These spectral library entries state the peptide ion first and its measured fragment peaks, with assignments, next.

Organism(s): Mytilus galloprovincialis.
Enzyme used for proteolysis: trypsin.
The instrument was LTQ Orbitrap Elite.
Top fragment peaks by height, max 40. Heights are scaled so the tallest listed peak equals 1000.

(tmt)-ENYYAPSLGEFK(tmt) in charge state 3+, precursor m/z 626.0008
> 110.071 84
> 120.081 129 <immonium F>
> 136.076 712 <immonium Y>
> 157.097 166 <internal-PS-CO>
> 167.081 136 <internal-PS-H2O>
> 173.129 62
> 185.092 148 <internal-PS>
> 230.170 443 <intact tag>
> 251.248 367
> 253.242 360
> 253.254 336
> 255.248 444
> 257.255 427
> 257.268 398
> 259.262 273
> 259.275 394
> 359.212 135 <b1+>
> 376.276 383 <y1+>
> 473.256 515 <b2+>
> 523.345 385 <y2+>
> 608.324 546 <a3+>
> 636.319 1000 <b3+>
> 652.384 92 <y3+>
> 709.407 409 <y4+>
> 728.816 67
> 771.390 258 <a4+>
> 799.382 692 <b4+>
> 822.491 60 <y5+>
> 870.420 516 <b5+>
> 909.519 92 <y6+>
> 920.303 61
> 1108.357 60
> 1297.668 60
> 1303.815 69
> 1330.431 77
> 1402.371 65
> 1405.237 74
> 1554.450 66
> 1559.097 70
> 1656.406 91
Confidence: 99%

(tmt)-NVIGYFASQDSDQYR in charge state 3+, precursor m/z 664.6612
> 110.071 102
> 120.081 778 <immonium F>
> 136.076 890 <immonium Y>
> 158.093 111 <y1-NH3+>
> 173.129 83
> 175.119 219 <y1+>
> 230.170 361 <intact tag>
> 253.242 307
> 253.254 273
> 255.248 304
> 255.261 203
> 257.255 275
> 259.262 256
> 259.275 190
> 261.269 257
> 265.119 80
> 321.156 116 <y2-NH3+>
> 344.213 264 <b1+>
> 415.287 178 <a2+>
> 443.281 516 <b2+>
> 466.241 255 <y3+>
> 520.329 117
> 556.366 312 <b3+>
> 612.385 82
> 613.386 1000 <b4+>
> 668.298 220 <y5+>
> 742.426 112
> 748.454 280 <a5+>
> 776.452 443 <b5+>
> 783.326 174 <y6+>
> 894.357 79 <y7-NH3+>
> 911.389 78 <y7+>
> 994.549 115 <b7+>
> 998.416 212 <y8+>
> 1069.446 151 <y9+>
> 1329.496 78
> 1612.266 77
> 1775.706 73
> 1937.055 75
> 1973.525 73
Confidence: 99%

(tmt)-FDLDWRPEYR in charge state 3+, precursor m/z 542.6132
> 112.087 106 <immonium R-NH3>
> 115.086 92
> 120.081 298 <immonium F>
> 132.081 72
> 136.076 270 <immonium Y>
> 158.093 101 <y1-NH3+>
> 159.092 629 <immonium W>
> 170.060 108
> 175.119 417 <y1+>
> 199.108 84 <internal-PE-CO>
> 227.102 133 <internal-PE>
> 230.170 400 <intact tag>
> 251.248 469
> 253.241 467
> 253.254 483
> 255.248 527
> 255.261 357
> 257.255 202
> 257.268 148
> 259.274 166
> 309.134 100
> 321.156 114 <y2-NH3+>
> 326.161 318
> 338.182 555 <y2+>
> 343.187 116 <internal-WR>
> 349.244 81 <a1+>
> 377.238 82 <b1+>
> 467.225 84 <y3+>
> 492.266 692 <b2+>
> 547.251 195 <y4-NH3+>
> 564.277 1000 <y4+>
> 569.284 190 <internal-WRPE>
> 605.348 104 <b3+>
> 648.391 115
> 703.353 187 <y5-NH3+>
> 720.377 754 <b4+>
> 889.432 148 <y6-NH3+>
> 906.444 512
> 1004.459 77 <y7-NH3+>
> 1232.556 108
Confidence: 99%

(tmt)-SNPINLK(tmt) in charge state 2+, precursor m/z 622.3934
> 173.150 71
> 186.153 72
> 188.160 60
> 230.170 843 <intact tag>
> 251.247 785
> 253.242 704
> 253.254 1000
> 255.248 918
> 255.261 692
> 257.255 568
> 259.262 483
> 259.275 440
> 261.269 546
> 273.212 75
> 289.208 76 <a1+>
> 301.207 102
> 317.203 192 <b1+>
> 325.187 106
> 344.213 65
> 376.276 250 <y1+>
> 403.250 156 <a2+>
> 431.245 382 <b2+>
> 457.298 75
> 473.328 191
> 489.360 122 <y2+>
> 528.298 85 <b3+>
> 528.371 44
> 556.366 81
> 589.387 58
> 603.403 235 <y3+>
> 641.382 113 <b4+>
> 655.433 45
> 658.368 52
> 755.425 153 <b5+>
> 813.540 248 <y5+>
> 927.573 47
> 1085.652 103
> 1088.660 193
> 1225.767 160
> 1243.775 271 <parent+>
Confidence: 99%